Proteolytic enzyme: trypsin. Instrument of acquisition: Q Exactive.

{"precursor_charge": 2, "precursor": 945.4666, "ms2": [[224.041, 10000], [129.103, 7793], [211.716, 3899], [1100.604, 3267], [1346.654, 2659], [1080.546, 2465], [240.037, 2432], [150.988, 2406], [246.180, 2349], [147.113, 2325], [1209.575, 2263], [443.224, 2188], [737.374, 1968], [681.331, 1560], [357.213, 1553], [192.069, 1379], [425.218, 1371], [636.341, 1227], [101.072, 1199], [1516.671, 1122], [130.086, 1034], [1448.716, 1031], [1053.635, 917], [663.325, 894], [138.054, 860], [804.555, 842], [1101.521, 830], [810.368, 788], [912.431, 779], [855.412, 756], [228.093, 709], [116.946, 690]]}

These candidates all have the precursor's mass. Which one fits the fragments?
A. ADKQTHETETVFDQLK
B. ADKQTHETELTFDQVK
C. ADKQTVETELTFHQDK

Answer: B, ADKQTHETELTFDQVK. b and y ions matched to peaks: 6 for A, 10 for B and 3 for C.

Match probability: 0.99
Explained peaks:
| m/z | ion |
|---|---|
| 147.113 | y1 |
| 246.180 | y2 |
| 636.341 | y5 |
| 737.374 | y6 |
| 1080.546 | y9 |
| 1346.654 | y11 |
| 443.224 | b4 |
| 681.331 | b6 |
| 810.368 | b7 |
| 1516.671 | b13 |
| 129.103 | y1-H2O |
| 130.086 | y1-NH3 |
| 357.213 | y3-NH3 |
| 425.218 | b4-H2O |
| 663.325 | b6-H2O |
| 101.072 | imm(Q) |